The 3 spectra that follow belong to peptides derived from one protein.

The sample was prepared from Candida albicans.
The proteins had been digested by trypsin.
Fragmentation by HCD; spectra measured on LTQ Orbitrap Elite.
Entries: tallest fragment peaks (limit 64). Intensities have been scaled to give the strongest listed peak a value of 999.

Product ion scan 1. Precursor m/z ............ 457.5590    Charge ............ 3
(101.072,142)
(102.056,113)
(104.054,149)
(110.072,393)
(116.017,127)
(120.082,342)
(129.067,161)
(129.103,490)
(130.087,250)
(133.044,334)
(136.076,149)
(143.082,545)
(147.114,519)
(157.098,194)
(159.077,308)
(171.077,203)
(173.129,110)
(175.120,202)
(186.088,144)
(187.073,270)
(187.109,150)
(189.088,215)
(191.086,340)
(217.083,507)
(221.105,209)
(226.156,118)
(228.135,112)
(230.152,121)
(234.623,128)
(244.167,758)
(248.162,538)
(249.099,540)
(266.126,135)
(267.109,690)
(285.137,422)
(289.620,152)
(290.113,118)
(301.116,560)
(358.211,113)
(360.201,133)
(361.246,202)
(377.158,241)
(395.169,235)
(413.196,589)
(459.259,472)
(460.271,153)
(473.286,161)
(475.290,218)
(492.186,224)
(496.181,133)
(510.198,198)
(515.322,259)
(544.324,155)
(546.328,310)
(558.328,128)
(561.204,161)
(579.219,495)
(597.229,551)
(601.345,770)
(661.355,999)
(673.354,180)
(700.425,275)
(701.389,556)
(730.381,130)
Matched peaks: 147.114 y1, 248.162 y2, 361.246 y3, 475.290 y4, 546.328 y5, 661.355 y6, 267.109 b2, 395.169 b3, 510.198 b4, 597.229 b5, 129.103 y1-H2O, 130.087 y1-NH3, 230.152 y2-H2O, 249.099 b2-H2O, 377.158 b3-H2O, 492.186 b4-H2O, 579.219 b5-H2O, 290.113 b5-H2O++, 102.056 a1, 301.116 int DAN, 101.072 Q immonium, 110.072 H immonium
Putative peptide: EHQDSIDANLTK (prob. 0.99)

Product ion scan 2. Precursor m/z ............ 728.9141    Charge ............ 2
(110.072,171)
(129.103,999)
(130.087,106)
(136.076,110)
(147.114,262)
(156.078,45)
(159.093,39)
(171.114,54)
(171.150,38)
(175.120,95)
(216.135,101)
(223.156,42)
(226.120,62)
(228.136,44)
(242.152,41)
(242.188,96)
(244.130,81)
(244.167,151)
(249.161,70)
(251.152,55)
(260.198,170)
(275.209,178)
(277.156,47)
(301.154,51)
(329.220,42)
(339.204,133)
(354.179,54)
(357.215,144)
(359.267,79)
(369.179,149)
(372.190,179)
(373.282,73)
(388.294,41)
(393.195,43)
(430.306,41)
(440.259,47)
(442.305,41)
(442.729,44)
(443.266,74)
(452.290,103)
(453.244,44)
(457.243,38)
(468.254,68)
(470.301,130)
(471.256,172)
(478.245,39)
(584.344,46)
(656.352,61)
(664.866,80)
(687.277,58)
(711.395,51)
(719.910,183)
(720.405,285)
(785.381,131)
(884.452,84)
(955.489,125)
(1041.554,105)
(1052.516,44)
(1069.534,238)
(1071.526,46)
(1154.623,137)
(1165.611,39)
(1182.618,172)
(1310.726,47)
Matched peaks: 147.114 y1, 275.209 y2, 388.294 y3, 785.381 b6, 393.195 b6++, 884.452 b7, 442.729 b7++, 955.489 b8, 478.245 b8++, 1069.534 b9, 1182.618 b10, 129.103 y1-H2O, 130.087 y1-NH3, 1041.554 y9-H2O, 1154.623 a10, 719.910 prec-H2O++, 720.405 prec-NH3++
Putative peptide: QRLEEEVANLKK (prob. 0.95)

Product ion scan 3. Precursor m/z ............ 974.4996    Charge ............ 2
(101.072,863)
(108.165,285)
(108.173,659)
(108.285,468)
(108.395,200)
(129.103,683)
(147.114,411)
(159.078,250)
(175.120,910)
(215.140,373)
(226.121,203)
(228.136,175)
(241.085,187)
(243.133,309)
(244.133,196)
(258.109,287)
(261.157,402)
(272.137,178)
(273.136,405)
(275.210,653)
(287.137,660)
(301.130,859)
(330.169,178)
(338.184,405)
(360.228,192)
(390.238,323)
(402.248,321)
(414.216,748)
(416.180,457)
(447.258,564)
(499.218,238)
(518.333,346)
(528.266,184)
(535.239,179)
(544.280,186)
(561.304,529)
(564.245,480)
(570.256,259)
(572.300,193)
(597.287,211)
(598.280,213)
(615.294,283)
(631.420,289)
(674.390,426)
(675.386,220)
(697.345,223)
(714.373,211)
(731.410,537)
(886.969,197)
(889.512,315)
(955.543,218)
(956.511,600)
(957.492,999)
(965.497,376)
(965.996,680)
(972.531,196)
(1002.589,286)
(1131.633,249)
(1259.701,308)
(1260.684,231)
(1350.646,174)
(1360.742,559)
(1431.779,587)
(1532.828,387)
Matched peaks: 147.114 y1, 275.210 y2, 390.238 y3, 518.333 y4, 631.420 y5, 889.512 y7, 1002.589 y8, 1131.633 y9, 1259.701 y10, 1360.742 y11, 1431.779 y12, 1532.828 y13, 159.078 b2, 287.137 b3, 416.180 b4, 129.103 y1-H2O, 499.218 b5-H2O, 570.256 b6-H2O, 965.497 prec-H2O++, 965.996 prec-NH3++, 101.072 Q immonium
Putative peptide: TGQETATQEIEELKDKK (prob. 0.99)

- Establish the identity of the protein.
  Slk19p (KER1, Q5ADT0).

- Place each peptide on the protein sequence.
  TGQETATQEIEELKDKK (444-460), EHQDSIDANLTK (497-508), QRLEEEVANLKK (787-798).

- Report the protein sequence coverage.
  Coverage: 41 of 1197 residues, 3%.